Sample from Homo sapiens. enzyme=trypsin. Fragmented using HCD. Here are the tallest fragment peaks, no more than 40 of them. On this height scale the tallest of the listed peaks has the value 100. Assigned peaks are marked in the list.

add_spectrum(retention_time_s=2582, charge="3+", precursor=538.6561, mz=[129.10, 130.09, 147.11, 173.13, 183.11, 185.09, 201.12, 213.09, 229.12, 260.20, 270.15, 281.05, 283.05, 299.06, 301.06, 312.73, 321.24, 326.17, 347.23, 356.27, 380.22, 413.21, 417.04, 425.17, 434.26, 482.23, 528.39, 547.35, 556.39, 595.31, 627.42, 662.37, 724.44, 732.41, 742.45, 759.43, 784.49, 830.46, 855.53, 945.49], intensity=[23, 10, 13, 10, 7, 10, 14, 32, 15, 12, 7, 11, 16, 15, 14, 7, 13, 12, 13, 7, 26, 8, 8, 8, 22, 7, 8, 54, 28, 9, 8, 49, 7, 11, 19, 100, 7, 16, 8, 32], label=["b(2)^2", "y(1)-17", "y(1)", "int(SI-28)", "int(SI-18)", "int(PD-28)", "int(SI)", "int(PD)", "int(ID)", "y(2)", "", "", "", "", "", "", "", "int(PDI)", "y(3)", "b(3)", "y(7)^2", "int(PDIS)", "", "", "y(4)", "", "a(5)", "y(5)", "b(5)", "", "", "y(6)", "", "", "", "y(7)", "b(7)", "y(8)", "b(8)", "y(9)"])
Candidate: KKVSIIDAPDISSLK (confident, 99%)
PTMs: none | Calculated monoisotopic mass: 1612.9400 Da | Error: +4.0 ppm | Share of listed intensity explained: 77% | Organism: Homo sapiens | Residues whose order the peaks leave open: S4-I5